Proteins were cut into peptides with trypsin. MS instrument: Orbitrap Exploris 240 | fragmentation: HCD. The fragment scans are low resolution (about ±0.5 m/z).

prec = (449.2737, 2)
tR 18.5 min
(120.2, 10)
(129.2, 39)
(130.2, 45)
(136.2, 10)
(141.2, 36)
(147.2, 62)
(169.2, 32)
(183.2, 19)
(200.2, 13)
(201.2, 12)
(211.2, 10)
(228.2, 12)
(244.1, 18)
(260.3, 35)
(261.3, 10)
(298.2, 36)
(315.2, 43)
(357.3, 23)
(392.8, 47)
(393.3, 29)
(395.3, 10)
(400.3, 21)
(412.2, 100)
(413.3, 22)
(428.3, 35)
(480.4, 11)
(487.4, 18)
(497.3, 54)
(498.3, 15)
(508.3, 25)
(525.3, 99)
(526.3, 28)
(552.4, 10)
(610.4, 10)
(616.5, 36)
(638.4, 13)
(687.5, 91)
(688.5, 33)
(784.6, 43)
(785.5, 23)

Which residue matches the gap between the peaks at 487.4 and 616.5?
The difference is 129.1, which corresponds to glutamate (E), residue mass 129.0.

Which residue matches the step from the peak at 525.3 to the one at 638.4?
gap=113.1; residue=leucine or isoleucine (L/I); residue mass=113.1

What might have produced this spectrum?
IPAENIIK
Reliability: 0.99

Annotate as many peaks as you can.
147.2 (y1), 260.3 (y2), 487.4 (y4), 244.1 (y4^2+), 616.5 (y5), 687.5 (y6), 784.6 (y7), 392.8 (y7^2+), 211.2 (b2), 525.3 (b5), 638.4 (b6), 129.2 (y1-H2O), 508.3 (b5-NH3), 183.2 (a2), 610.4 (a6), 526.3 (b5 isotope), 688.5 (y6 isotope), 785.5 (y7 isotope)

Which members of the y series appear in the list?
y1, y2, y4, y5, y6 and y7.